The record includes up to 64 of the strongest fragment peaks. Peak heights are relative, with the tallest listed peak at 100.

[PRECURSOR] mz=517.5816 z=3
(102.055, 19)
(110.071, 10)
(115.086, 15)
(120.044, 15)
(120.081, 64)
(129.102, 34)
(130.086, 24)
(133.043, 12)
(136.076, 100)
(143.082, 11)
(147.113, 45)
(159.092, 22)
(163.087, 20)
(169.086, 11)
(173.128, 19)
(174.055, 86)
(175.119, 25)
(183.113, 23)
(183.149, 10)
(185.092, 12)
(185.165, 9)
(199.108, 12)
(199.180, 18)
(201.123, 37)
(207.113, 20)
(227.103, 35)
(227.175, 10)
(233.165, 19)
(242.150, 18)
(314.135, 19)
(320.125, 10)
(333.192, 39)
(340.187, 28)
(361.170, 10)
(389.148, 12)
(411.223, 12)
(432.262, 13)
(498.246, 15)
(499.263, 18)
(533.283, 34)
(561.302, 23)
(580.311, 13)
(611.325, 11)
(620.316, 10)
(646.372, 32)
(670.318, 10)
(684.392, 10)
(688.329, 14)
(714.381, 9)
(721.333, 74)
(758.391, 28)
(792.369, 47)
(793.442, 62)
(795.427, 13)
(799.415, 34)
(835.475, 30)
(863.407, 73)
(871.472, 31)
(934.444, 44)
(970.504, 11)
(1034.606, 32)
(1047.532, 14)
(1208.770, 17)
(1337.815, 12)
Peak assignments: {"y1 +K": 147.113, "y2 +W": 333.192, "y3 +V": 432.262, "y4 +E": 561.302, "y5 +C(cam)": 721.333, "y5 2+": 361.170, "y6 +A": 792.369, "y7 +A": 863.407, "y8 +A": 934.444, "y9 +L": 1047.532, "b6": 688.329, "y1-H2O": 129.102, "y1-NH3": 130.086, "b6-H2O": 670.318, "a1": 163.087, "int(SPE)": 314.135, "int(PEL)": 340.187, "int(C(cam)EV)": 389.148, "int(PELA)": 411.223, "immonium E": 102.055, "immonium C(cam)": 133.043, "immonium W": 159.092}
Ranking:
#1 W(kyn)SPELAAAC(cam)EVWK (confidence 90%)
Cleavages seen: 9 of 12; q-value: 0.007; Neutral mass: 1549.723 Da; Stretches of unproven order: W1-E4

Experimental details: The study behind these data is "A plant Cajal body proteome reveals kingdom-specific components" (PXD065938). Organism: Nicotiana benthamiana. Experimental condition: material: leaf nuclear fractions and isolated Cajal bodies; extract: fluorescence-activated sorted nuclei and particles, crosslink reversed; method: label-free, Orbitrap Exploris 480, top20 HCD; pooled peak list. Digest: trypsin. Where isotope peaks gave a fragment's charge, it was converted to its singly charged m/z.